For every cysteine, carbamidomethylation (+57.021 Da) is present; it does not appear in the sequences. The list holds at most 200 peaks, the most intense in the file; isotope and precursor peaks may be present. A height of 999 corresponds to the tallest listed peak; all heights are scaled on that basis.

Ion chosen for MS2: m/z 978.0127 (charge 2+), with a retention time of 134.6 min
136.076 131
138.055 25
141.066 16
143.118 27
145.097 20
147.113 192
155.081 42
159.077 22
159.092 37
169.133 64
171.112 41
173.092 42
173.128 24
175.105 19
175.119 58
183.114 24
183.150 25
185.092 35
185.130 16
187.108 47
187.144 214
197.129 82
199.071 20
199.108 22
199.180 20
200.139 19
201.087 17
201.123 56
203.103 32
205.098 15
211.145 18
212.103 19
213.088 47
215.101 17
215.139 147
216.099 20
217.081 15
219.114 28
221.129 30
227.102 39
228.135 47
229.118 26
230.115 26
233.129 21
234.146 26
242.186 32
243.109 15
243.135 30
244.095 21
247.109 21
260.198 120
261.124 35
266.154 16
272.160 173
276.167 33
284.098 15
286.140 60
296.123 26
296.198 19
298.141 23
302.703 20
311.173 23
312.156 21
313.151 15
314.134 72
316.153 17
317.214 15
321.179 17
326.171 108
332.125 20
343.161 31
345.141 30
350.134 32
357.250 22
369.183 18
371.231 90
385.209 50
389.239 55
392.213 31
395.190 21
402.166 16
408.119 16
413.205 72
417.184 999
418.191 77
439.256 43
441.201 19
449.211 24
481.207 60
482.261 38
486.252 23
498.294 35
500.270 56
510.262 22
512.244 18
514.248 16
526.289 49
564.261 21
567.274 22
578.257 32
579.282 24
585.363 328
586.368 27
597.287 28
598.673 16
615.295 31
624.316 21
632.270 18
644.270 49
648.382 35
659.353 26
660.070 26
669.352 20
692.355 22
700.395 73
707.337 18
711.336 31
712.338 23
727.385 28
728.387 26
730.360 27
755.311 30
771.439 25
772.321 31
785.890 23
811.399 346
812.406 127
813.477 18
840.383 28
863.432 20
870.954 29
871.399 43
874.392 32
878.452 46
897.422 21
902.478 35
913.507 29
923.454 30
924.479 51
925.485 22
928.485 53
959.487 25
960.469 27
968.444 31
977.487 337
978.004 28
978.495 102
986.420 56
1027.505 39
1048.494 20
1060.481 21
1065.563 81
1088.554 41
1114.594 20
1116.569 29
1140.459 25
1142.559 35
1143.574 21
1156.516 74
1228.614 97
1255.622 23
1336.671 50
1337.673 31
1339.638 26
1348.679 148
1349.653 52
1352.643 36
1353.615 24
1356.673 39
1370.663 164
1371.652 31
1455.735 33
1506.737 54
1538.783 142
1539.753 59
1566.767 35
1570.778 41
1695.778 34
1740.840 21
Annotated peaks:
mz,ion
147.113,y1 +K
260.198,y2 +L
389.239,y3 +E
585.363,y5 +PV
700.395,y6 +D
813.477,y7 +L
928.485,y8 +D
1065.563,y9 +H
1228.614,y10 +Y
1356.673,y11 +Q
1455.735,y12 +V
1570.778,y13 +D
785.890,y13++
870.954,y15++ +GI
215.139,b2 +TL
272.160,b3 +G
500.270,b5 +ID
727.385,b7 +VQ
1027.505,b9 +YH
1142.559,b10 +D
1255.622,b11 +L
1370.663,b12 +D
1566.767,b14 +PV
242.186,y2-H2O
371.231,y3-H2O
1339.638,y11-NH3
197.129,b2-H2O
482.261,b5-H2O
1352.643,b12-H2O
1353.615,b12-NH3
187.144,a2
1538.783,a14
978.004,precursor++
286.140,internal GID
312.156,internal DPV
326.171,internal LDP
343.161,internal DVQ
385.209,internal GIDV
439.256,internal PVEL
481.207,internal HDLD
136.076,immonium Y
586.368,y5 M+1
728.387,b7 M+1
What it could be: {"TLGIDVQYHDLDPVELK": "99%"}
Mods: none
Molecular formula: C88H139N21O29
Precursor error: +3.1 ppm
Cleavages seen: 14 of 16
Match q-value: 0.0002
From protein: Large ribosomal subunit protein uL11m (mrpl-11, P34264)
Species: Caenorhabditis elegans
Neutral mass: 1954.011 Da
Order not fixed by the main ion series: T1-L2, P13-V14

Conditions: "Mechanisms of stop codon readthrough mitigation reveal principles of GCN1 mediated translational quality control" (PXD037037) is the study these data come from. Species listed for the study: Caenorhabditis elegans and Homo sapiens. Proteolysis: trypsin. Fragmentation was carried out by HCD, with Q Exactive HF as the instrument.